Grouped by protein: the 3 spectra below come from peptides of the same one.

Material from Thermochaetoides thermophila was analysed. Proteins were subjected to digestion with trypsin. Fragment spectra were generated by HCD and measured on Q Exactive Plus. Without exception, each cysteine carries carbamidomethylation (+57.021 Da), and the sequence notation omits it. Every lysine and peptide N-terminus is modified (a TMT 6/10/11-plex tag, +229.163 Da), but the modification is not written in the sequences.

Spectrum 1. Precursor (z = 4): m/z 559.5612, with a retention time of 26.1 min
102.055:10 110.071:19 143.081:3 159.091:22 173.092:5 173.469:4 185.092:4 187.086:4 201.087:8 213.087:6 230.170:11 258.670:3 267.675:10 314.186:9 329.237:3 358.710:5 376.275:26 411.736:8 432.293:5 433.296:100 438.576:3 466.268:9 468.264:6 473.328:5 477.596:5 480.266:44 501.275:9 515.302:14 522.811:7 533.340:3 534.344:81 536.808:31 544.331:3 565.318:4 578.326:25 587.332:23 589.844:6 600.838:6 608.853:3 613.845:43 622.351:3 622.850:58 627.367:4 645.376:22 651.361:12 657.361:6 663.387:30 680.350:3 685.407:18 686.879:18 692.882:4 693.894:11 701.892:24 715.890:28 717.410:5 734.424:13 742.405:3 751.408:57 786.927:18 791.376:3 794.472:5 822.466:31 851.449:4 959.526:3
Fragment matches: 376.275: y(1) +K, 433.296: y(2) +G, 534.344: y(3) +T, 267.675: y(3)(2+), 663.387: y(4) +E, 734.424: y(5) +A, 329.237: b(1) +V, 515.302: b(3) +AD, 685.407: b(5) +VA, 822.466: b(6) +H, 411.736: b(6)(2+), 959.526: b(7) +H, 480.266: b(7)(2+), 536.808: b(8)(2+) +I, 587.332: b(9)(2+) +T, 622.850: b(10)(2+) +A, 715.890: b(11)(2+) +W, 477.596: b(11)(3+), 751.408: b(12)(2+) +A, 501.275: b(12)(3+), 786.927: b(13)(2+) +A, 851.449: b(14)(2+) +E, 258.670: y(3)-H2O(2+), 645.376: y(4)-H2O, 358.710: y(5)-H2O(2+), 578.326: b(9)-H2O(2+), 613.845: b(10)-H2O(2+), 742.405: b(12)-H2O(2+), 794.472: a(6), 143.081: internal AA, 173.092: internal TA, 201.087: internal AE, 102.055: Imm-E, 110.071: Imm-H, 159.091: Imm-W, 230.170: intact tag
First choice: VADVAHHITAWAAETGK [99%]

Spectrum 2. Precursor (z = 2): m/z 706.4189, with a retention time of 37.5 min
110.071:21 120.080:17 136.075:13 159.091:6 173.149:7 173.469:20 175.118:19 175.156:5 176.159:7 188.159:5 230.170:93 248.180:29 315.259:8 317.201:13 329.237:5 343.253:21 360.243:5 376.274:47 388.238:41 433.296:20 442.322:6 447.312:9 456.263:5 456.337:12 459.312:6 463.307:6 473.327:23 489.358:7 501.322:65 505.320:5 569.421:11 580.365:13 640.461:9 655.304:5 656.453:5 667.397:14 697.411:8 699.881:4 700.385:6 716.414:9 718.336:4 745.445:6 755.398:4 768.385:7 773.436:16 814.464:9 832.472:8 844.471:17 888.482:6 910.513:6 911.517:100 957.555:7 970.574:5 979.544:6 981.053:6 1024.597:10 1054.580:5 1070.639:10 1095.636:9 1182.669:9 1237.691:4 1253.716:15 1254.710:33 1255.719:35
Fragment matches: 376.274: y(1) +K, 433.296: y(2) +G, 580.365: y(3) +F, 667.397: y(4) +S, 814.464: y(5) +F, 911.517: y(6) +P, 456.263: y(6)(2+), 1024.597: y(7) +L, 1095.636: y(8) +A, 317.201: b(1) +S, 388.238: b(2) +A, 501.322: b(3) +L, 745.445: b(5) +PF, 832.472: b(6) +S, 979.544: b(7) +F, 360.243: a(2), 473.327: a(3), 697.411: precursor-H2O(2+), 120.080: Imm-F, 230.170: intact tag
First choice: SALPFSFGK [99%]

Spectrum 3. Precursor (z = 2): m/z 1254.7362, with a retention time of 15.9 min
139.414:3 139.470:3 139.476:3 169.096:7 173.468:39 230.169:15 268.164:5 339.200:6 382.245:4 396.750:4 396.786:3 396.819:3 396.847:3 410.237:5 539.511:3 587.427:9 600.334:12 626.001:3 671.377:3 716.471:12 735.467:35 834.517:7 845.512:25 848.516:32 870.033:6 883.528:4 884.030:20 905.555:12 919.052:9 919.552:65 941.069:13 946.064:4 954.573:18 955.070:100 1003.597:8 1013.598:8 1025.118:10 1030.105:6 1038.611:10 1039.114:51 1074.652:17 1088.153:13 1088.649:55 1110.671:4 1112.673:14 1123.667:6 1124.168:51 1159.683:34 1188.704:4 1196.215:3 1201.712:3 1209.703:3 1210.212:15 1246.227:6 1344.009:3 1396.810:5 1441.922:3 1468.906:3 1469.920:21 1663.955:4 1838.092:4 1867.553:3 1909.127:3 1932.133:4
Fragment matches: 600.334: y(7), 671.377: y(8) +A, 1396.810: y(13), 1663.955: y(16) +PAV, 587.427: b(1) +K, 716.471: b(2) +E, 845.512: b(3) +E, 1013.598: b(5) +PA, 1112.673: b(6) +V, 1469.920: b(7) +K, 848.516: b(9)(2+) +PE, 884.030: b(10)(2+) +A, 1838.092: b(11) +A, 919.552: b(11)(2+), 1909.127: b(12) +A, 955.070: b(12)(2+), 1003.597: b(13)(2+) +P, 1039.114: b(14)(2+) +A, 1088.649: b(15)(2+) +V, 1124.168: b(16)(2+) +A, 1159.683: b(17)(2+) +A, 1210.212: b(18)(2+) +T, 946.064: b(12)-H2O(2+), 1030.105: b(14)-H2O(2+), 1246.227: precursor-NH3(2+), 169.096: internal PA, 268.164: internal PAV, 339.200: internal APAV, 410.237: internal PAVAA, 230.169: intact tag
First choice: KEEPAVKPEAAAPAVAATA [99%]

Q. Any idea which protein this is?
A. Meiotic expression up-regulated protein 6 PH domain-containing protein (CTHT_0073550, G0SHV9, Chaetomium thermophilum).

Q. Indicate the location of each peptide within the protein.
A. VADVAHHITAWAAETGK (118-134), SALPFSFGK (467-475), KEEPAVKPEAAAPAVAATA (560-578).

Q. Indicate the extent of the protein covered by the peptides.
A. 45 of 578 residues covered (8%).